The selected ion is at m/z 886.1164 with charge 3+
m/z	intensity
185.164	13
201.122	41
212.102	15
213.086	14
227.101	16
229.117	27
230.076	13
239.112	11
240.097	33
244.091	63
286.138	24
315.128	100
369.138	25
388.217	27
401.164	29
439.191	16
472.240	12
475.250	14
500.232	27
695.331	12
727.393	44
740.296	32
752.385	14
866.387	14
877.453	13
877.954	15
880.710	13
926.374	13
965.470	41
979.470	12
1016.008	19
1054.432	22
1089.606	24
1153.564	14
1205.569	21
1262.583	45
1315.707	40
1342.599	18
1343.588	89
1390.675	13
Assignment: GDIDVKVPDVDIKGPEIDFESPSGK (prob. 99%)
Molecular formula: C117H186N28O42
Theoretical neutral mass: 2655.3279 Da
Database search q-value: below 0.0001
From protein: AHNAK nucleoprotein (AHNAK, A0A671VWS5)
Protein positions: 4835-4859
Neutral mass: 2655.327 Da
Labelled peaks:
185.164	13	n/a
201.122	41	n/a
212.102	15	n/a
213.086	14	n/a
227.101	16	n/a
229.117	27	n/a
230.076	13	n/a
239.112	11	n/a
240.097	33	n/a
244.091	63	n/a
286.138	24	b3
315.128	100	n/a
369.138	25	n/a
388.217	27	y4
401.164	29	b4
439.191	16	n/a
472.240	12	a5
475.250	14	y5
500.232	27	b5
695.331	12	n/a
727.393	44	b7
740.296	32	n/a
752.385	14	y14(2+)
866.387	14	y8
877.453	13	n/a
877.954	15	n/a
880.710	13	n/a
926.374	13	n/a
965.470	41	y18(2+)
979.470	12	y9
1016.008	19	n/a
1054.432	22	n/a
1089.606	24	n/a
1153.564	14	b11
1205.569	21	y11
1262.583	45	y12
1315.707	40	n/a
1342.599	18	n/a
1343.588	89	n/a
1390.675	13	y13

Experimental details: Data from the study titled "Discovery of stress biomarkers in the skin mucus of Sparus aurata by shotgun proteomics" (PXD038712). The biological source of the sample is Sparus aurata. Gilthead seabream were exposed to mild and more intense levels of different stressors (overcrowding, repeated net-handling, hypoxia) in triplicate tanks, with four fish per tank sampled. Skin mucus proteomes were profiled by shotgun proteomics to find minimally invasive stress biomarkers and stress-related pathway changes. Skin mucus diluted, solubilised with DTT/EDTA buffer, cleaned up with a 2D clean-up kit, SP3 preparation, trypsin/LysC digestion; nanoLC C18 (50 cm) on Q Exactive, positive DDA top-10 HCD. Sample details: material: skin mucus; treatment: hypoxia. Proteins were subjected to digestion with trypsin. Instrument: Q Exactive.